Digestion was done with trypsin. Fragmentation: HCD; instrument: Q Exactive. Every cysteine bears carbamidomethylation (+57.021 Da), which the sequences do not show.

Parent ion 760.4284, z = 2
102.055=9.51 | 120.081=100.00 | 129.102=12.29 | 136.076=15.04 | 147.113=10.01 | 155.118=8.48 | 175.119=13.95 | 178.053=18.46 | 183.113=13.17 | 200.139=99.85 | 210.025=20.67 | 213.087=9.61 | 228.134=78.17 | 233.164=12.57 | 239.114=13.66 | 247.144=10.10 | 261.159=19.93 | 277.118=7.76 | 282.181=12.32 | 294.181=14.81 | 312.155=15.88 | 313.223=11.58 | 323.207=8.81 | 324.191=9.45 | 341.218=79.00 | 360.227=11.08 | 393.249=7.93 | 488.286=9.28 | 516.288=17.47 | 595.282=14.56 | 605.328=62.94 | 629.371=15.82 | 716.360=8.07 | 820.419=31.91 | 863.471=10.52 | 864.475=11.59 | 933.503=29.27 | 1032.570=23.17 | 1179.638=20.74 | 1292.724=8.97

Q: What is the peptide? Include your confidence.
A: NLLFVISQPDVFK
Probability: 99%
Alternative assignments: -

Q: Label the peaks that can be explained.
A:
imm F	120.081
a2	200.139
b3	341.218
b2	228.134
y5	605.328
y7	820.419
y8	933.503
y9	1032.570
y10	1179.638
internal LF	261.159
internal PDV	312.155
y2	294.181
internal LF-CO	233.164
y1-H2O	129.102
a3	313.223
internal LFV	360.227
internal FV	247.144
y1	147.113
internal PD	213.087
b3-NH3	324.191
b4	488.286
y11	1292.724
b3-H2O	323.207
y6-NH3	716.360
y3	393.249